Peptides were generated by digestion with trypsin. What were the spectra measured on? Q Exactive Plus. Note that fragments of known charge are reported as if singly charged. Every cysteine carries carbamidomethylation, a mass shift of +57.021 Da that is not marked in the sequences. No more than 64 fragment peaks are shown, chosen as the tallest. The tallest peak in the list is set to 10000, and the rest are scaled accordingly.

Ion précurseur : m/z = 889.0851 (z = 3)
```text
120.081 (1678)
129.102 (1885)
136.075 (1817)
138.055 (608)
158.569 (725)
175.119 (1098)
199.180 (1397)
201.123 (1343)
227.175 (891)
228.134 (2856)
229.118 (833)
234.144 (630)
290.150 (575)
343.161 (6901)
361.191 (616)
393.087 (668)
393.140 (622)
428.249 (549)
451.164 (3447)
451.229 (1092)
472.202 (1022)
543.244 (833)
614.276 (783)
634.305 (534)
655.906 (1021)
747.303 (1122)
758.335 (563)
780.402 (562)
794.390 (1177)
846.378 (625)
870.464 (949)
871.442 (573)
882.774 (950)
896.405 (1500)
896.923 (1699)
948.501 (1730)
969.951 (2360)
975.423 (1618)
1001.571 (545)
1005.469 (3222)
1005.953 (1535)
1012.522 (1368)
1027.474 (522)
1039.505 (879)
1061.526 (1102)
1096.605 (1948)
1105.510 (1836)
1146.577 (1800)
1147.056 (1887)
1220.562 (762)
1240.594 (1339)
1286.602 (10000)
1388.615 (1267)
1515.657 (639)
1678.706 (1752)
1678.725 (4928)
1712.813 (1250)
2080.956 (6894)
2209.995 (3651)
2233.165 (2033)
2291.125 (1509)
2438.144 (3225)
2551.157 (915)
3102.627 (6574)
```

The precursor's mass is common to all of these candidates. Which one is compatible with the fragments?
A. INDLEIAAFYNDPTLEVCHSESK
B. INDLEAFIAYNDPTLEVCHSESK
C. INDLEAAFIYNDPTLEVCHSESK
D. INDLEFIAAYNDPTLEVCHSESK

C, sequence INDLEAAFIYNDPTLEVCHSESK. Count of matched b and y ions: 14 for A, 15 for B, 17 for C and 14 for D.

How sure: very high, 99%
Peak identities:
  120.081 immonium F
  129.102 y1-H2O+
  136.075 immonium Y
  201.123 internal DL-CO
  228.134 b2+
  229.118 internal DL
  234.144 y2+
  290.150 internal AAF
  343.161 b3+
  393.140 internal YND
  472.202 internal NDLE
  747.303 y6+
  758.335 y13++
  846.378 y7+
  896.405 y15++
  969.951 y16++
  975.423 y8+
  1005.469 y17++
  1105.510 y19++
  1286.602 y11+
  1515.657 y13+
  1678.725 y14+
  2080.956 y18+
  2209.995 y19+
  2438.144 y21+